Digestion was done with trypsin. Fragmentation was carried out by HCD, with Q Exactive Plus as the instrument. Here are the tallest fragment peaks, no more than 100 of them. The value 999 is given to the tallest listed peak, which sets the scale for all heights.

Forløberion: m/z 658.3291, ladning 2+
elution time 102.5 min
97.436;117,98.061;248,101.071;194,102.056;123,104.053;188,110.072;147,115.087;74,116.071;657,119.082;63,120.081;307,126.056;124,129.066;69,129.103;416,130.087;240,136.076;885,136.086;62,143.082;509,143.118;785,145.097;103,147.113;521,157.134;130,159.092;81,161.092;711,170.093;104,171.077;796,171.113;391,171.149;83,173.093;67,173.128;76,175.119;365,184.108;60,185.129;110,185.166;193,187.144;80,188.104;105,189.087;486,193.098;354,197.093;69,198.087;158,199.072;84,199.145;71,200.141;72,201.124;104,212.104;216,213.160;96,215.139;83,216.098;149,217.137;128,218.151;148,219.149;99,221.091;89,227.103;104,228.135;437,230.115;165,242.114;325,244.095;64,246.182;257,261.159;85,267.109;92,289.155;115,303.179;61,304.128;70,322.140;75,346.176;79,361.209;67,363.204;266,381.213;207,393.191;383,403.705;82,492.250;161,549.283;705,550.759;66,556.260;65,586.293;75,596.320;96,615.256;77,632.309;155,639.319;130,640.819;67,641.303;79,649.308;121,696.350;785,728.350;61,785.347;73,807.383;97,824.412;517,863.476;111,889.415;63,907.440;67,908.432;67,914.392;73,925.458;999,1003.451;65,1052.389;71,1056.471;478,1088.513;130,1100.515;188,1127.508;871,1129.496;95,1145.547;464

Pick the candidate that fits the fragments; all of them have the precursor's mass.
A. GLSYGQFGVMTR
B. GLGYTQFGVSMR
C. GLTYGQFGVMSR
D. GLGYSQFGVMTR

Best fit: B

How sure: firm
Assignments: imm Q (101.071), imm M (104.053), imm F (120.081), imm Y (136.076), a2 (143.118), b2 (171.113), y1 (175.119), int. GY-CO (193.098), a3 (200.141), int. TQ-H2O (212.104), int. GY (221.091), b3 (228.135), int. TQ (230.115), int. GYT-H2O (304.128), int. GYT (322.140), y3 (393.191), y7-H2O 2+ (403.705), b5 (492.250), y5 (549.283), y6 (696.350), y7 (824.412), y8-H2O (907.440), y8-NH3 (908.432), y8 (925.458), y9 (1088.513), y10 (1145.547)